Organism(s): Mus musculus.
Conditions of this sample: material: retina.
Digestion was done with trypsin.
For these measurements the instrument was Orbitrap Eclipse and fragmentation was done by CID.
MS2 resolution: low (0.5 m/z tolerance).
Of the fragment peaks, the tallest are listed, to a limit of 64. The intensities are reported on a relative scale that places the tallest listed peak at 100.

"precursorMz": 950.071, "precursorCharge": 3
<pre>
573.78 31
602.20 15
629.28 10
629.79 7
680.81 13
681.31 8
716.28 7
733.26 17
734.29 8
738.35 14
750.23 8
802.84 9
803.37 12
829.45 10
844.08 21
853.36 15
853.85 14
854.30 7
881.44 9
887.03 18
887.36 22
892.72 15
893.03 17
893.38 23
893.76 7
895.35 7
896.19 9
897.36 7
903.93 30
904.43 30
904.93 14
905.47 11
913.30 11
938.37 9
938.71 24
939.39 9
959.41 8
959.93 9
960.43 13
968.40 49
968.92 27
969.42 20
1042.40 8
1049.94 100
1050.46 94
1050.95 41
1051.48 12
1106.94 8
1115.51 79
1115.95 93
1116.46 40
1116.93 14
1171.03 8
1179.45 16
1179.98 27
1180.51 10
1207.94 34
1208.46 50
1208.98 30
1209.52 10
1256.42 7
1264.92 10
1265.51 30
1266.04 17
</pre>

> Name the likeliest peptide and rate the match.
GDFNGQMYETTEDCPSIMEQFHLR, 99%

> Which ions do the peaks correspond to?
1049.94 [y17(2+)], 1115.95 [y18(2+)], 1208.46 [y20(2+)], 968.40 [y16(2+)], 903.93 [y15(2+)], 1265.51 [y21(2+)], 1179.98 [y19(2+)], 733.26 [b7-NH3], 853.36 [y14(2+)], 602.20 [b6-NH3], 738.35 [y12(2+)], 960.43 [y7], 913.30 [b8], 829.45 [y6], 802.84 [y13(2+)], 750.23 [b7], 734.29 [b7-NH3 iso1], 959.41 [y16-H2O(2+)], 1042.40 [b9]

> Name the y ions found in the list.
y6, y7, y12, y13, y14, y15, y16, y17, y18, y19, y20 and y21.

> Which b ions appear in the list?
b7, b8 and b9.

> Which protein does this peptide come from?
Gamma-crystallin S (Crygs, O35486), residues 102 to 125.

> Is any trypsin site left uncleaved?
Zero.